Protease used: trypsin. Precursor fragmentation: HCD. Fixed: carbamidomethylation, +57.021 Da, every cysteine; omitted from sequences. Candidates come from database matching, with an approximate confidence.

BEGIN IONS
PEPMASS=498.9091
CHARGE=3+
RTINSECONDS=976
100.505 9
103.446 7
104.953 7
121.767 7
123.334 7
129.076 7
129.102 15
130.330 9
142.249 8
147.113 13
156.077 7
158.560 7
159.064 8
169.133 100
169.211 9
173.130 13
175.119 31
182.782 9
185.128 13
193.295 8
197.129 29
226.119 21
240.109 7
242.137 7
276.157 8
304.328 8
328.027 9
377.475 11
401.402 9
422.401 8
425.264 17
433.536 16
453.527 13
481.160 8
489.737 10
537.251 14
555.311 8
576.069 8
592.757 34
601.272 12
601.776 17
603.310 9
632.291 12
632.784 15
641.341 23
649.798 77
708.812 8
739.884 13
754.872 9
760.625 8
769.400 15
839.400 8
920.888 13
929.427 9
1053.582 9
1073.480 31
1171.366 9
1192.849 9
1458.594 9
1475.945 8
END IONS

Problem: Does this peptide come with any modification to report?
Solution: No reportable modification.

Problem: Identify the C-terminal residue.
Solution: Arginine, written R.

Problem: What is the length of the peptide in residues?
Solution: Length: 13 residues.

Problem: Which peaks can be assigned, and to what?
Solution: 175.119 = y1 +R, 425.264 = y3 +LH, 641.341 = y5 +SE, 769.400 = y6 +Q, 929.427 = y7 +C, 1073.480 = y9 +GS, 537.251 = y9(2+), 601.272 = y10(2+) +Q, 649.798 = y11(2+) +P, 433.536 = y11(3+), 197.129 = b2 +PV, 592.757 = y10-NH3(2+), 169.133 = a2, 226.119 = PQ internal, 601.776 = y10(2+) 13C

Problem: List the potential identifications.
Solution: PVPQGSCQSELHR 0.99